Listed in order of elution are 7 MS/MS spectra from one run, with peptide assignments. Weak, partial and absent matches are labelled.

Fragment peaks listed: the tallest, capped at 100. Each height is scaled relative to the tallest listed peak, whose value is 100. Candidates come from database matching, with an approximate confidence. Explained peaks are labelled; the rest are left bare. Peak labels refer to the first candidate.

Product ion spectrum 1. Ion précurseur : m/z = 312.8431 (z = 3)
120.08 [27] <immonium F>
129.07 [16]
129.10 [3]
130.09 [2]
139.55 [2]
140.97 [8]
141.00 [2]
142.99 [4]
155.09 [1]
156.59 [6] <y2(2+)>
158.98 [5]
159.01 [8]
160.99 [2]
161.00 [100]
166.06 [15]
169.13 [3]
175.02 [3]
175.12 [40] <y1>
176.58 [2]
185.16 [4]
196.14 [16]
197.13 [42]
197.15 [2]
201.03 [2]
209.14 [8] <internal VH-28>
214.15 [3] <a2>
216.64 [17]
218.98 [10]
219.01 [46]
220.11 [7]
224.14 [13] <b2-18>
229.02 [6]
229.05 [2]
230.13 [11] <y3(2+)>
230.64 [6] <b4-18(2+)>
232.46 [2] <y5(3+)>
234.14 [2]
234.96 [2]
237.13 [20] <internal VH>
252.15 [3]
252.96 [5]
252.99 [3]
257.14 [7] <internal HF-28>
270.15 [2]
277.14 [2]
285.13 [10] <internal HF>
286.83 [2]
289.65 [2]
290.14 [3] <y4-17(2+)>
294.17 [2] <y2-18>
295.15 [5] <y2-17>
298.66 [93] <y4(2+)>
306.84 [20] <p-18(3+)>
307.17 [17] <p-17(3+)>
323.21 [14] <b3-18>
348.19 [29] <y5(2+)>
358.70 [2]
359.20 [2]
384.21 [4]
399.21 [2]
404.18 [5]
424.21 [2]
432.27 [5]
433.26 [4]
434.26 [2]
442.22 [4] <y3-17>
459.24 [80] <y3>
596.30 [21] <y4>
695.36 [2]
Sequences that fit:
* QIVHFHR (firm, 99%)
Formula: C43H65N15O9
Theoretical neutral mass: 935.5090 Da
Mass error: -1.6 ppm
Intensity explained: 54%
Protein: Calcium/calmodulin-dependent protein kinase type II subunit alpha (CAMK2A, Q9UQM7)
Residues whose order the peaks leave open: Q1-I2

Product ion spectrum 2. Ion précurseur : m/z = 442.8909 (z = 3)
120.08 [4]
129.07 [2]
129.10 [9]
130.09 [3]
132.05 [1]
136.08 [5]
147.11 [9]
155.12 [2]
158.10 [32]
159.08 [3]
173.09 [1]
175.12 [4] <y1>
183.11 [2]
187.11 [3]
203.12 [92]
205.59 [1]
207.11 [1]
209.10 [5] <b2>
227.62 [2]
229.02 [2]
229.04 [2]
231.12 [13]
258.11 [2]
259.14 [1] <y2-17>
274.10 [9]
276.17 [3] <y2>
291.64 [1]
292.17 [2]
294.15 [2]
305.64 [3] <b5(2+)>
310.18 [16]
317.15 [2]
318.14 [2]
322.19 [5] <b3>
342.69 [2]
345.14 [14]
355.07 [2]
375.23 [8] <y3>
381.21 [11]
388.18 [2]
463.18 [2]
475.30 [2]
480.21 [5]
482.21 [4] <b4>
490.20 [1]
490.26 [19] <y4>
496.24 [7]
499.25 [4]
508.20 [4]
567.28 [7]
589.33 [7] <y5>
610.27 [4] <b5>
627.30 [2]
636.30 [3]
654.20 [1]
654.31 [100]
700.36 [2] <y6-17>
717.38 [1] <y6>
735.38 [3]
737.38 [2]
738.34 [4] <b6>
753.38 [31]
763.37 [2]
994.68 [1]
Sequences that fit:
* AHLC(+57.02)QQVDVTR (good, 90%)
Formula: C54H91N19O18S
Theoretical neutral mass: 1325.6510 Da
Mass error: -0.1 ppm
Intensity explained: 14%
Protein: Mitofusin-2 (MFN2, O95140)
Residues whose order the peaks leave open: A1-H2

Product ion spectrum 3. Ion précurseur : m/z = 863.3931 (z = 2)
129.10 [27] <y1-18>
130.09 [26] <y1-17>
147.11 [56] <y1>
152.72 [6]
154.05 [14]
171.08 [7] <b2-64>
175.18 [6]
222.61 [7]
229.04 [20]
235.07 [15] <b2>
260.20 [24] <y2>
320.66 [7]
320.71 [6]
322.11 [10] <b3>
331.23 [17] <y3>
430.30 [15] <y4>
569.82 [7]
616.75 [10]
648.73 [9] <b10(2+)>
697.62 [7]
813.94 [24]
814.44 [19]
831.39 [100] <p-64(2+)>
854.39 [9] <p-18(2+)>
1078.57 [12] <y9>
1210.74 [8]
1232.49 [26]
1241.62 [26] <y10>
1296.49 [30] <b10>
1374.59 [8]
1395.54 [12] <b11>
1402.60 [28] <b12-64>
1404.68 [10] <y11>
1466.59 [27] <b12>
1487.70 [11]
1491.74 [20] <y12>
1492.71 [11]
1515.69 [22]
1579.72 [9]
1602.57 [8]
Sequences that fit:
* SM(+15.99)SYYFDRDDVALK (firm, 99%)
Formula: C76H112N18O26S
Theoretical neutral mass: 1724.7716 Da
Mass error: +0.0 ppm
Intensity explained: 67%
Protein: Ferritin heavy chain (FTH1, P02794)
Residues whose order the peaks leave open: S1-M2, F6-D10

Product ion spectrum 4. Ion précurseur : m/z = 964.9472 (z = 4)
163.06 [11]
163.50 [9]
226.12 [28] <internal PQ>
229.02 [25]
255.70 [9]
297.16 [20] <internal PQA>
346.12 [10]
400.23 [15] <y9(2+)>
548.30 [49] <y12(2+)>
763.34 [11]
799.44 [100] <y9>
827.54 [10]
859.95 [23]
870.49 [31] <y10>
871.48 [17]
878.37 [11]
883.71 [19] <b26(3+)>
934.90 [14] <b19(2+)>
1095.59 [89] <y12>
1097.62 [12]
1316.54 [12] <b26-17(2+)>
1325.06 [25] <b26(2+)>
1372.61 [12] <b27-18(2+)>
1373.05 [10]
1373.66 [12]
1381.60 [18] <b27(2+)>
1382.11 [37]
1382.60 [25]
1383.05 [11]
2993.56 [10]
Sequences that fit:
* SPSPSSTAHSYGHSPTTAN(+0.98)YGSQTEDLPQAPSGLAAAGR (tentative, 40%)

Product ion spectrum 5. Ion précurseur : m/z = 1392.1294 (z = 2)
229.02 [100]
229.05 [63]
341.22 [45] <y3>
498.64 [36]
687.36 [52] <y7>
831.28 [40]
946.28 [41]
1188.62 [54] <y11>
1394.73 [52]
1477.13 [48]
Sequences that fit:
* GGSLGC(+57.02)QTEADSDTQSPQYLSATSPPK as its M+1 isotope (tentative, 60%)

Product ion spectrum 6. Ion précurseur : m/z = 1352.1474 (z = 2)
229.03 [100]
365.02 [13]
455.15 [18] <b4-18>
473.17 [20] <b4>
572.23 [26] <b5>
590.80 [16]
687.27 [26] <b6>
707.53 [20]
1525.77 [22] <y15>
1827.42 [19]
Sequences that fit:
* C(+39.99)ESLVDIYSQLQQEVGAAGGELEPK (speculative, 35%)

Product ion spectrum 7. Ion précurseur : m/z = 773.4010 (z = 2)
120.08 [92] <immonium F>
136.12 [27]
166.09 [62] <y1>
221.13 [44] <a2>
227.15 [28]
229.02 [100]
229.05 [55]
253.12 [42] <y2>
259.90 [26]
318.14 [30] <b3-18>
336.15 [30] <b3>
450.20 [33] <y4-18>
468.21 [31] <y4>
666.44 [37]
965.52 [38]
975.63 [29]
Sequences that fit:
* TFSLFQQLIQSSF (good, 90%)
Formula: C73H108N16O21
Theoretical neutral mass: 1544.7875 Da
Mass error: -0.0 ppm
Intensity explained: 52%
Protein: Signal transducer and activator of transcription 1-alpha/beta (STAT1, P42224)
Residues whose order the peaks leave open: T1-S3, L4-I9, Q10-S11

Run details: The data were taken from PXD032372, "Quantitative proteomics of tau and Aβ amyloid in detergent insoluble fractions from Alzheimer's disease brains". Source species: Homo sapiens. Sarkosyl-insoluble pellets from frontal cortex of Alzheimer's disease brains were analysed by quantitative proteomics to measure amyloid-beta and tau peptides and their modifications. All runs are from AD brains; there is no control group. Sample details: material: frontal cortex; clinical group: Alzheimer's disease. Proteins were subjected to digestion with trypsin. The measurements used Orbitrap Eclipse as the mass spectrometer and HCD for fragmentation.